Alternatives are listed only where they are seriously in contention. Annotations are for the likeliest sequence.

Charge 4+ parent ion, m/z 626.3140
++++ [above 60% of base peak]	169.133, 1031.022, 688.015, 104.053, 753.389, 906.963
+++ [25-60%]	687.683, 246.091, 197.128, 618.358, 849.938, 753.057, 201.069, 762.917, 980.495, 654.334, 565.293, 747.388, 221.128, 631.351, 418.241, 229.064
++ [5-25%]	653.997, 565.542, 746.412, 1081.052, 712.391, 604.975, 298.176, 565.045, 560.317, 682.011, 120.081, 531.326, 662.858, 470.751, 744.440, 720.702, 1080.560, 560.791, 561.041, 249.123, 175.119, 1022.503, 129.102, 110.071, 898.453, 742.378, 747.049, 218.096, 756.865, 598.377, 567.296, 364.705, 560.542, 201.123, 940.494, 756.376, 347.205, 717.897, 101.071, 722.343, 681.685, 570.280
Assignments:
175.119 y_1
347.205 y_3
418.241 y_4
531.326 y_5
618.358 y_6
746.412 y_7
940.494 y_9
470.751 y_9++
662.858 y_12++
712.391 y_13++
762.917 y_14++
849.938 y_15++
906.963 y_16++
604.975 y_16+++
980.495 y_17++
653.997 y_17+++
1031.022 y_18++
687.683 y_18+++
1080.560 y_19++
720.702 y_19+++
753.057 y_20+++
565.045 y_20++++
246.091 b_2
364.705 y_7-H2O++
898.453 y_16-NH3++
1022.503 y_18-NH3++
229.064 b_2-NH3
218.096 a_2
169.133 internal-PV-CO
197.128 internal-PV
201.123 internal-VT
221.128 internal-TF-CO
249.123 internal-TF
298.176 internal-PVT
101.071 imm. Q
104.053 imm. M
110.071 imm. H
120.081 imm. F
565.293 y_20++++ isotope
565.542 y_20++++ 2nd isotope
654.334 y_17+++ isotope
688.015 y_18+++ isotope
753.389 y_20+++ isotope
Best hit: MNPVTFNC[+71.0371]TVLRDGHQSLAATR, probability 90%
Precursor mass error: +0.1 ppm; Intensity explained: 82%; Bond coverage: 16 of 21; Residues whose order the peaks leave open: M1-N2, L11-D13, G14-H15, A20-T21

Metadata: The origin of the sample is Akkermansia muciniphila ATCC BAA-835. Conditions of this sample: strain: MucT (ATCC BAA-835); material: cells; medium: basal medium; treatment: vehicle control; time: 12 h. The digest was prepared with trypsin. Data were collected with HCD fragmentation on Orbitrap Exploris 480.